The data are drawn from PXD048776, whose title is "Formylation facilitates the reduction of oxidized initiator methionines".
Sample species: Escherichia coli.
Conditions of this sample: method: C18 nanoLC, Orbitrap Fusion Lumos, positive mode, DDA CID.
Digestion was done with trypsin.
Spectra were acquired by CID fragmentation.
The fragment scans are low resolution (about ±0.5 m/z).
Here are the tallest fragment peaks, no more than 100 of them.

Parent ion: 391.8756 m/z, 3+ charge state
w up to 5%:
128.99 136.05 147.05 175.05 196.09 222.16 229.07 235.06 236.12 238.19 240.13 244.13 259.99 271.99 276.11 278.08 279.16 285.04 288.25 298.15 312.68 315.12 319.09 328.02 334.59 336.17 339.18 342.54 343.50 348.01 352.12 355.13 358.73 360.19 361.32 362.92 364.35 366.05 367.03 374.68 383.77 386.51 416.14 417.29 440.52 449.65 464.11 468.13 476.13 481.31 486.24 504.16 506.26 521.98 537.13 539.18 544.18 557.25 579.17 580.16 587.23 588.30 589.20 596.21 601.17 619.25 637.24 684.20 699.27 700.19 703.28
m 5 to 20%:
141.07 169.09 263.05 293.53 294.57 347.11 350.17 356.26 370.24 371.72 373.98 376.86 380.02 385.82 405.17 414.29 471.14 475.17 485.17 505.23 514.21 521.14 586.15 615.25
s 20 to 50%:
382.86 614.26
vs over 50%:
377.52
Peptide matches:
  KGADVDLQAEK: firm, 99%
Theoretical neutral mass: 1172.6037 Da
Error: +1.1 ppm
From protein: Probable Sec-independent protein translocase protein TatE (tatE, P0A845)
Residues: 52-62
Protein's organism: Escherichia coli
Precursor neutral mass: 1172.605 Da
Ions assigned: y3 at 347.11, b7++ at 350.17, y4 at 475.17, b6 at 586.15, y5++ at 294.57, b5 at 471.14, b6++ at 293.53, y6++ at 352.12, y5 at 588.30, b9++ at 449.65, y1 at 147.05, b7 at 699.27, b6 isotope at 587.23, y5 isotope at 589.20, b7 isotope at 700.19, y4 isotope at 476.13